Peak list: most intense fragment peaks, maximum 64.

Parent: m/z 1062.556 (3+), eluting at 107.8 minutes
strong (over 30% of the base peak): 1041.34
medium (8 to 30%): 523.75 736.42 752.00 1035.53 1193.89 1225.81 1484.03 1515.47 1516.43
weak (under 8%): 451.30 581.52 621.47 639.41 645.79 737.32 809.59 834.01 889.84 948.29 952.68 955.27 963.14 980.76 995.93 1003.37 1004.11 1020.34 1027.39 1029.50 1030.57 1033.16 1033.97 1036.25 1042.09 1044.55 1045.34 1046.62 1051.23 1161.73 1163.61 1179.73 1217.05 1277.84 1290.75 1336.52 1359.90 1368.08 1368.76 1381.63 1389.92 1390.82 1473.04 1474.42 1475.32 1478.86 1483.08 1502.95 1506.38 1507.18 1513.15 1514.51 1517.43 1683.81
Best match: [+304.2071]-TSQN[+0.9840]SELNNM[+15.9949]QDLVEDYK[+304.2071]K[+304.2071]
Match confidence: probable, 90%
Mods: a TMTpro tag on the N-terminus, deamidation on N4, oxidation on M10, a TMTpro tag on K18 and a TMTpro tag on K19; Chemical formula: C117[13C]21H224N28[15N]6O48S; Calculated mass: 3184.6380 Da; Intensity explained: 26%; Cleavages seen: 10 of 18; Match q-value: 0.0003; Taxon: Homo sapiens; Observed mass: 3184.646 Da; Residues the ladder does not order: S2-Q3, S5-Q11, Y17-K18
Explained peaks: 451.30 -> y1; 523.75 -> y3++; 621.47 -> b3; 736.42 -> b4; 737.32 -> b4 13C; 752.00 -> y7++; 809.59 -> y8++; 1046.62 -> y3; 1161.73 -> y4; 1225.81 -> y15++; 1290.75 -> y5; 1368.08 -> b18++; 1389.92 -> y6; 1390.82 -> y18++; 1502.95 -> y7; 1683.81 -> b12

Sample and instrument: The sample originates from Homo sapiens. Sample details: strain: HEK293A; material: cells; extract: streptavidin pulldown of biotinylated proteins; multiplexed conditions: Galphaq(Q209L)-TurboID, Galphaq(wild type)-TurboID, TurboID-CaaX control. Proteins were subjected to digestion with trypsin. Precursors were fragmented using CID; instrument: Orbitrap Fusion. Fragment tolerance: 0.5 m/z.